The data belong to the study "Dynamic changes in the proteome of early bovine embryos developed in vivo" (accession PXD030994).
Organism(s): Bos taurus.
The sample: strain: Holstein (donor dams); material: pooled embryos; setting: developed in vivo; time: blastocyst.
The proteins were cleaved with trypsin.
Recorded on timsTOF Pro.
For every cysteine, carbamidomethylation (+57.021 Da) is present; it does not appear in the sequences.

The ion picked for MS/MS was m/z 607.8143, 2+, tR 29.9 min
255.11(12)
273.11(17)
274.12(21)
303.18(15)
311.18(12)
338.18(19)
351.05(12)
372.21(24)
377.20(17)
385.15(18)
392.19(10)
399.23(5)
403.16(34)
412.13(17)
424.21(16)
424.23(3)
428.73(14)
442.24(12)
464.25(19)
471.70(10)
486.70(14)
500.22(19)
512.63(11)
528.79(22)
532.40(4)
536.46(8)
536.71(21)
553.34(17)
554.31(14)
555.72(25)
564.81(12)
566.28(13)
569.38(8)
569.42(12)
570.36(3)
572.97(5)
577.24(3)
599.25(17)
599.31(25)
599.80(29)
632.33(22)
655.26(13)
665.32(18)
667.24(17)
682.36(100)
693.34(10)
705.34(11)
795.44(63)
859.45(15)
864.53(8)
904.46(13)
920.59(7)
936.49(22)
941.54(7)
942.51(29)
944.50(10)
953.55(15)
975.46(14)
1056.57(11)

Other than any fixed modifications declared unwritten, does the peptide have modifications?
Nope.

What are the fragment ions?
682.36 y(5), 795.44 y(6), 403.16 b(4)-NH3, 599.80 p-NH3^2+ isotope, 942.51 y(7), 599.31 p-NH3^2+, 528.79 y(8)^2+, 665.32 y(5)-NH3, 273.11 b(3), 303.18 y(2), 255.11 b(3)-H2O, 1056.57 y(8), 399.23 y(3)-NH3

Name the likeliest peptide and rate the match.
SANFIEHLQR
Posterior probability: 99%

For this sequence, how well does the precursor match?
The error is -5.2 ppm, given a calculated m/z of 607.8175.

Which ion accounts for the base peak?
mz=682.36; ion=y(5); description=the last 5 residues (EHLQR), charge 1+

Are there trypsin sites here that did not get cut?
No missed cleavages.

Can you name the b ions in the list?
b3.